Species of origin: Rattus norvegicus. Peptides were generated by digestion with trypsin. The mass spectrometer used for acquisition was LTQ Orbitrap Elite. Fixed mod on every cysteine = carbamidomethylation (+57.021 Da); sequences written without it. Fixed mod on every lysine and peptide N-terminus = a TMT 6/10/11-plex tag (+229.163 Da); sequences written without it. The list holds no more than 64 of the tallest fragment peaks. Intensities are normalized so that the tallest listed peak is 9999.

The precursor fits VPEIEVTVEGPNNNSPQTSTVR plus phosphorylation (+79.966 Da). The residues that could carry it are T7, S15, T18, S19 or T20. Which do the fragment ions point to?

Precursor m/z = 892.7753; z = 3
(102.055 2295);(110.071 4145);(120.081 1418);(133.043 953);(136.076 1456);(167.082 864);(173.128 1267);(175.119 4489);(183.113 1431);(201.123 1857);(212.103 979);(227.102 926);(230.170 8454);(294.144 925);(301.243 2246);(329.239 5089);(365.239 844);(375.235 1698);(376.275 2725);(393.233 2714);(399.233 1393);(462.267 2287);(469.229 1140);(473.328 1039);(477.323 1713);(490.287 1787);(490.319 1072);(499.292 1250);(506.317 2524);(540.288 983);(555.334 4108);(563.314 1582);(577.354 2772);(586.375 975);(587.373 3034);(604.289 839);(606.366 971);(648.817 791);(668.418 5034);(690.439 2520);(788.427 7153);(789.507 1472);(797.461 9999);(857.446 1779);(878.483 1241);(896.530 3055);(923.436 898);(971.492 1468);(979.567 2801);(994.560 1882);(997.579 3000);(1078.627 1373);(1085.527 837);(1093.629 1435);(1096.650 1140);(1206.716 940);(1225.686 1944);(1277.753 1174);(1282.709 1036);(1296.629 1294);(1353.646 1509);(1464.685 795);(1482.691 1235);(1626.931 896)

Modification at S15 explains y5+ at 563.314 and y7+ at 788.427; modification at T18 does not. Supporting ion data: y4+ at 462.267, y5+ at 563.314 and y7+ at 788.427. Fit: S15, not S19. The assignment to S15 agrees with y3+ at 375.235, y4+ at 462.267 and y7+ at 788.427, while the assignment to T20 does not. So it is S15: VPEIEVTVEGPNNNS(ph)PQTSTVR.

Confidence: almost certain, 99%
Annotated peaks: y1+ +R = 175.12 | y3+ +TV = 375.24 | y4+ +S = 462.27 | y5+ +T = 563.31 | y7+ +PQ = 788.43 | b1+ +V = 329.24 | b3+ +PE = 555.33 | b4+ +I = 668.42 | b5+ +E = 797.46 | b6+ +V = 896.53 | b7+ +T = 997.58 | b8+ +V = 1096.65 | b9+ +E = 1225.69 | b10+ +G = 1282.71 | y8-H3PO4+ = 857.45 | y9-H3PO4+ = 971.49 | y10-H3PO4+ = 1085.53 | y12-H3PO4+ = 1296.63 | y12-H3PO4++ = 648.82 | y13-H3PO4+ = 1353.65 | y14-H3PO4+ = 1482.69 | b7-H2O+ = 979.57 | b8-H2O+ = 1078.63 | a1+ = 301.24 | internal VT-CO = 173.13 | internal VT-H2O = 183.11 | internal VT = 201.12 | internal PN = 212.10 | internal PE = 227.10 | internal PEIE = 469.23 | Imm-E = 102.06 | whole tag = 230.17